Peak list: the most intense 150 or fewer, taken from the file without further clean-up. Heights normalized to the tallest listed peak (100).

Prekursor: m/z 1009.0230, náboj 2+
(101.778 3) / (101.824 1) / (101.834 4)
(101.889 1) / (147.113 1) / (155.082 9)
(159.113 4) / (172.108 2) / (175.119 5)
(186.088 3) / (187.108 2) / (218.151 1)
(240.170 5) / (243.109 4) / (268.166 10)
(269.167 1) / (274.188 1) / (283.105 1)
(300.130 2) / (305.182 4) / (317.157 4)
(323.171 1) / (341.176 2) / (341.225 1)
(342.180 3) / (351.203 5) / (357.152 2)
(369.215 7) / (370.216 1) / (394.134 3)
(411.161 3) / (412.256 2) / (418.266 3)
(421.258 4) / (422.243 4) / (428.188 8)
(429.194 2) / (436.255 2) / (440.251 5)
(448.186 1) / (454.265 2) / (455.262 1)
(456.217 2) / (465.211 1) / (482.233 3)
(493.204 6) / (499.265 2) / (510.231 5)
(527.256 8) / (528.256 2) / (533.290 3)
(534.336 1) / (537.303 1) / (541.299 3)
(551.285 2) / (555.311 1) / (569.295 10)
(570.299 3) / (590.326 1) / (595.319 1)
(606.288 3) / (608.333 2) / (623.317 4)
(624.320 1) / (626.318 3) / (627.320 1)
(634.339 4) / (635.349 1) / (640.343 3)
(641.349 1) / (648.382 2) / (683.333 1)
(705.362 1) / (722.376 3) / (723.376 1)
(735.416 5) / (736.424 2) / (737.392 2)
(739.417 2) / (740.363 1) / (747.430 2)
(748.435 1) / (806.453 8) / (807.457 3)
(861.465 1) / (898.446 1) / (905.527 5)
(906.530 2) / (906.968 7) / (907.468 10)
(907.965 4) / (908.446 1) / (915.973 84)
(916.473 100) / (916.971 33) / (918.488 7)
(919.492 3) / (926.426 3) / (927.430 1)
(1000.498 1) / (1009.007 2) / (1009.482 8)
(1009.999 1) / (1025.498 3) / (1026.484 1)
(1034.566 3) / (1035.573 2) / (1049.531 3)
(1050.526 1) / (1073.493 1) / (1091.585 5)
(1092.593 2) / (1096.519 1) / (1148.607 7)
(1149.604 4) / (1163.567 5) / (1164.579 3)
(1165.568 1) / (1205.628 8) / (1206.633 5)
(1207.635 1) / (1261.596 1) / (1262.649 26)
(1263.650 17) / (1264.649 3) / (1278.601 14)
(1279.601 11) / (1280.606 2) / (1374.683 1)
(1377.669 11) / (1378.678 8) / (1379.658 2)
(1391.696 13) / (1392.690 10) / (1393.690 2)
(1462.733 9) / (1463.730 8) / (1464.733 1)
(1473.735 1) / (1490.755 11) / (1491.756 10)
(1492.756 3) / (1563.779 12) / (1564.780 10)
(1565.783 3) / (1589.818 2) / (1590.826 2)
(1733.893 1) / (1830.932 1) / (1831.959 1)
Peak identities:
175.119: y1 +R
274.188: y2 +V
421.258: y3 +F
534.336: y4 +I
648.382: y5 +N
735.416: y6 +S
806.453: y7 +A
905.527: y8 +V
1034.566: y9 +E
1091.585: y10 +G
1148.607: y11 +G
1205.628: y12 +G
1262.649: y13 +G
1391.696: y14 +E
1462.733: y15 +A
1563.779: y16 +T
1733.893: y18 +GI
1830.932: y19 +P
915.973: y19²⁺
187.108: b2 +SV
454.265: b5 +PGI
555.311: b6 +T
623.317: y13-NH3²⁺
906.968: y19-H2O²⁺
323.171: b4-H2O
436.255: b5-H2O
537.303: b6-H2O
908.446: b11-H2O
159.113: a2
155.082: int. PG
268.166: int. PGI
369.215: int. PGIT
440.251: int. PGITA
569.295: int. PGITAE
269.167: int. PGI M+1
370.216: int. PGIT M+1
570.299: int. PGITAE M+1
736.424: y6 M+1
807.457: y7 M+1
906.530: y8 M+1
907.468: y19-H2O²⁺ M+1
907.965: y19-H2O²⁺ M+2
916.473: y19²⁺ M+1
916.971: y19²⁺ M+2
1035.573: y9 M+1
1092.593: y10 M+1
1149.604: y11 M+1
1206.633: y12 M+1
1207.635: y12 M+2
1263.650: y13 M+1
1264.649: y13 M+2
1392.690: y14 M+1
1393.690: y14 M+2
1463.730: y15 M+1
1464.733: y15 M+2
1564.780: y16 M+1
1565.783: y16 M+2
Peptide: SVPGITAEGGGGEVASNIFVR (very strong, 99%)
Modifications: none
Formula: C87H141N25O30
Calculated mass: 2016.0276 Da
Precursor error: +1.9 ppm
Backbone bonds with an ion: 18 of 20
Taxon: Cellulophaga lytica
Neutral mass: 2016.031 Da
Order not fixed by the main ion series: S1-V2, G4-I5
Further peaks fit a co-eluting peptide: ANNQVLVDNMGNLTDLSAK [z=2] - y1 147.113, b2 186.088, y2 218.151, b3 300.130, y3 305.182, y4 418.266, b4 428.188, b5 527.256, y5 533.290, y6 634.339, b6 640.343, y7 747.430, y8 861.465, y9 918.488, y10 1049.531, y11 1163.567, y12 1278.601, y13 1377.669, y14 1490.755, y15 1589.818

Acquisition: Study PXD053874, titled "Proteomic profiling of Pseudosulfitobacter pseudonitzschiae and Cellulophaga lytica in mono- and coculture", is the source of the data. The study covers Cellulophaga lytica and Pseudosulfitobacter pseudonitzschiae. Sample conditions: material: cells from agar colonies; medium: RMAR agar (1.2% agar). Proteins were proteolysed with trypsin. Peptides were fragmented with HCD and the spectra were recorded on Orbitrap Exploris 480.